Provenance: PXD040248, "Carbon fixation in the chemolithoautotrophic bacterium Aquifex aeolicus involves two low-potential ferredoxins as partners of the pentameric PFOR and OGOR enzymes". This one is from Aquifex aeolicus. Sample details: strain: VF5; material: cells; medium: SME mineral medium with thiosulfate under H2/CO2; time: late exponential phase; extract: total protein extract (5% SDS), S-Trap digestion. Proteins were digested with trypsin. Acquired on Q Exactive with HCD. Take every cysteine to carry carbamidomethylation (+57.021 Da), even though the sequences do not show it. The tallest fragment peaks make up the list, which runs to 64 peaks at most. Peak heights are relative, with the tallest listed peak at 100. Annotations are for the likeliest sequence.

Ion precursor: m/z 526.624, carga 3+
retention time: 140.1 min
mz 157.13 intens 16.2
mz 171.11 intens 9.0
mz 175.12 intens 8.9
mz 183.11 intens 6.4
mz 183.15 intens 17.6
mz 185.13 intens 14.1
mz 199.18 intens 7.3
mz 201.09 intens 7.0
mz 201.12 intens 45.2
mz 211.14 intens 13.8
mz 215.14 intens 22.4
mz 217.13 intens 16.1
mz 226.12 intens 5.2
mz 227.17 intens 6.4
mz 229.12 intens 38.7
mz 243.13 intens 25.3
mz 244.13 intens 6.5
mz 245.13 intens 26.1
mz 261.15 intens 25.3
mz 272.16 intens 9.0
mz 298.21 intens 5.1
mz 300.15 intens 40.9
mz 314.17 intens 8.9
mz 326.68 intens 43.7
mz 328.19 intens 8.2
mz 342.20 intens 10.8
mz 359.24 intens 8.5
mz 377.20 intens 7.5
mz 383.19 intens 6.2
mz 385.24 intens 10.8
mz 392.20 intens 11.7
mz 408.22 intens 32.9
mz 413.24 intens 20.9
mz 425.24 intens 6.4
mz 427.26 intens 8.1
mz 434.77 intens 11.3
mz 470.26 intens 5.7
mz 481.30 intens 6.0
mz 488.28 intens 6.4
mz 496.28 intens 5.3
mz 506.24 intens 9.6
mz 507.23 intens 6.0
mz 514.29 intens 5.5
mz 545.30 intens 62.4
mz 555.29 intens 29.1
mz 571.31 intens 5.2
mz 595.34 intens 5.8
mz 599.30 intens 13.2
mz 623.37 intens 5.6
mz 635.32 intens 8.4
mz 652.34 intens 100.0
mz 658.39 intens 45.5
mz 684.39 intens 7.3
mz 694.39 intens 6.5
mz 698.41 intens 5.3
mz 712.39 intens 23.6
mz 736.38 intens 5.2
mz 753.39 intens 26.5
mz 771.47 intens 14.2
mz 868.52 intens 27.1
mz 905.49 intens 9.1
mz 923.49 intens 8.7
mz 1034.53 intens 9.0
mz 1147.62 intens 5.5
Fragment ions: internal AI-CO at 157.13 | internal GL at 171.11 | internal AI at 185.13 | internal IL-CO at 199.18 | internal EA at 201.09 | a2 at 201.12 | internal LT at 215.14 | internal PF-CO at 217.13 | internal IL at 227.17 | b2 at 229.12 | y2-NH3 at 244.13 | internal PF at 245.13 | y2 at 261.15 | a3 at 272.16 | internal AIL at 298.21 | b3 at 300.15 | internal EAI at 314.17 | y5++ at 326.68 | y6++ at 377.20 | a4 at 385.24 | internal PFF at 392.20 | y3 at 408.22 | b4 at 413.24 | internal EAIL at 427.26 | internal PFFN at 506.24 | y4 at 555.29 | y5-NH3 at 635.32 | y5 at 652.34 | a7 at 684.39 | b7 at 712.39 | y6 at 753.39 | y8-H2O at 905.49 | y8 at 923.49 | y9-H2O at 1034.53 | y10-H2O at 1147.62
Rank 1: VEAILEGLTPFFNK
Confidence in the match: 99%
Could also be: none found
Elemental formula: C75H116N16O21 | Theoretical neutral mass: 1576.8501 Da | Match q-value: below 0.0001 | Protein match: Nitrogen regulatory protein P-II (aq_862, O67025) | Position in protein: 75-88 | Taxon: Aquifex aeolicus | Stretches of unproven order: V1-E2, L5-E6, N13-K14
Further peaks fit a co-eluting peptide: LEVVSIAPLIGEAIR (3+), giving y1 at 175.12 | b2 at 243.13 | b3 at 342.20 | y3 at 359.24 | y4 at 488.28 | y5 at 545.30 | y6 at 658.39 | y7 at 771.47 | y8 at 868.52